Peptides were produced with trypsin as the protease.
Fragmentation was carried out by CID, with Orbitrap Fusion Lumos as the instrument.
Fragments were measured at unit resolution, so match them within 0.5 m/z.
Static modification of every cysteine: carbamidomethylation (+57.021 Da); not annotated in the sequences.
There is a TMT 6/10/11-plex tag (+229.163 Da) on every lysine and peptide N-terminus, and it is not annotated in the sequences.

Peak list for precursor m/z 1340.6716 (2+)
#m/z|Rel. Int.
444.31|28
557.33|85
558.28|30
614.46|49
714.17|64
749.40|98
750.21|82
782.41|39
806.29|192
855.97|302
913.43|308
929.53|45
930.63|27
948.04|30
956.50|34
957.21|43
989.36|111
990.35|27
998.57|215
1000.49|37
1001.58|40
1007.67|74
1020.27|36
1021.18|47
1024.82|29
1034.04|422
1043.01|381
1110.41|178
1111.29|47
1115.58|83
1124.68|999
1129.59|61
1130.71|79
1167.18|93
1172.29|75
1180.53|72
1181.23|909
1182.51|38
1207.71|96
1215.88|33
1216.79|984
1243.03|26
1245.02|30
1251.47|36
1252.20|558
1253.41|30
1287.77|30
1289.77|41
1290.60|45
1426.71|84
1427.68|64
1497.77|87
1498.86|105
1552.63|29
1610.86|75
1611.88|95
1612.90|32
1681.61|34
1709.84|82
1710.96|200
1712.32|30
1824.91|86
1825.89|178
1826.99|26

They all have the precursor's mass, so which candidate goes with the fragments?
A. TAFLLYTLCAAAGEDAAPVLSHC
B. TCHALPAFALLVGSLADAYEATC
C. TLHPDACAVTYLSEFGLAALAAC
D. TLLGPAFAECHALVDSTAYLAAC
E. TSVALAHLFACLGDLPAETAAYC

Chosen: D (TLLGPAFAECHALVDSTAYLAAC).

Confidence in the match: 0.99
Peaks accounted for:
1034.04  y19(2+)
1043.01  b18(2+)
913.43  b15(2+)
749.40  b12(2+)
1497.77  b12
1824.91  b15
557.33  b3
1426.71  b11
1709.84  b14
1610.86  b13
1180.53  b20(2+)
1427.68  b11 M+1
1129.59  b9
614.46  b4
929.53  b7
1289.77  b10
782.41  b6
1000.49  b8
956.50  b16(2+)
558.28  b3 M+1
444.31  b2
930.63  b7 M+1